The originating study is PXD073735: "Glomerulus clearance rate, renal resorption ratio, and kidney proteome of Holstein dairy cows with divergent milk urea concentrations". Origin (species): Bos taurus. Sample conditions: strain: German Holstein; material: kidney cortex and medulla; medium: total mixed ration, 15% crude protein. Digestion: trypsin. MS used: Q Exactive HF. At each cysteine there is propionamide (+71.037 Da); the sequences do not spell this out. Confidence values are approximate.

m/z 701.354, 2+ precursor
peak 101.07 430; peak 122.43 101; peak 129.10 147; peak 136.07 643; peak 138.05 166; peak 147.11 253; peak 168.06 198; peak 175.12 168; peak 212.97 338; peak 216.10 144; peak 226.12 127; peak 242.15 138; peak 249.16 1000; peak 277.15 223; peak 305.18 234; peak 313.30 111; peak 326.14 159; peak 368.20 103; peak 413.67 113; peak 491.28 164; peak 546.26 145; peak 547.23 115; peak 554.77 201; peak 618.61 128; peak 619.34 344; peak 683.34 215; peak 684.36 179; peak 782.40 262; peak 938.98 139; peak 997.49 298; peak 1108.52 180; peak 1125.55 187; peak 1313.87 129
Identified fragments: 147.11 -> y1, 305.18 -> y3, 491.28 -> y5, 619.34 -> y7, 782.40 -> y8, 997.49 -> y10, 1125.55 -> y11, 277.15 -> b2, 129.10 -> y1-H2O, 1108.52 -> y11-NH3, 554.77 -> y11-NH3^2+, 249.16 -> a2, 216.10 -> int(QS), 242.15 -> int(IQ), 101.07 -> imm Q, 136.07 -> imm Y
First choice: YIQSQYGASVSAK
ID confidence: near certain, 99%
Competing matches: none
PTMs: none | Theoretical neutral mass: 1400.6936 Da | Explained intensity: 65% | Bond coverage: 7 of 12 | Protein match: Dihydropyrimidine dehydrogenase [NADP(+)] (DPYD, Q28007) | Taxon: Bos taurus | Neutral mass: 1400.693 Da | Residues whose order the peaks leave open: Y1-I2, S4-Q5, G7-A8, S9-V10, S11-A12